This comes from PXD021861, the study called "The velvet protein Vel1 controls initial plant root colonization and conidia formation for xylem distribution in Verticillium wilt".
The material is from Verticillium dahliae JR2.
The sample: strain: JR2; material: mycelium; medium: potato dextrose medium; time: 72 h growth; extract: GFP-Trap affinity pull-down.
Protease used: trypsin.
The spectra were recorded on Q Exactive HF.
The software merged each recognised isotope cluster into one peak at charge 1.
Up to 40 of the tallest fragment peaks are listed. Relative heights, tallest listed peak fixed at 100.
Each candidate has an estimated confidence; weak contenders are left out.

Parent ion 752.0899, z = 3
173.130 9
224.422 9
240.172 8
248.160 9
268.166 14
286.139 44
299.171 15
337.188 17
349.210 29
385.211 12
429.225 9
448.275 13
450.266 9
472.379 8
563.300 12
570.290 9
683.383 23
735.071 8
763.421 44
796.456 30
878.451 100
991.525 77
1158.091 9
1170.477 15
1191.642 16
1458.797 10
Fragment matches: 248.160 -> y2; 349.210 -> y3; 448.275 -> y4; 563.300 -> y5; 763.421 -> y7; 878.451 -> y8; 991.525 -> y9; 1191.642 -> y11; 1458.797 -> y14; 286.139 -> b3; 385.211 -> b4; 570.290 -> b6; 683.383 -> b7; 796.456 -> b8; 268.166 -> int. LPG; 299.171 -> int. QGI
Peptide call: ADVVQGILPGLSLLDSIDVTTK
Confidence in the match: 0.99
Formula: C100H172N24O34 | Share of listed intensity explained: 82% | Backbone bonds with an ion: 13 of 21 | Measured neutral mass: 2253.248 Da | Residues whose order the peaks leave open: A1-V3, Q5-G6, P9-L11, S12-L13, S16-I17, T21-K22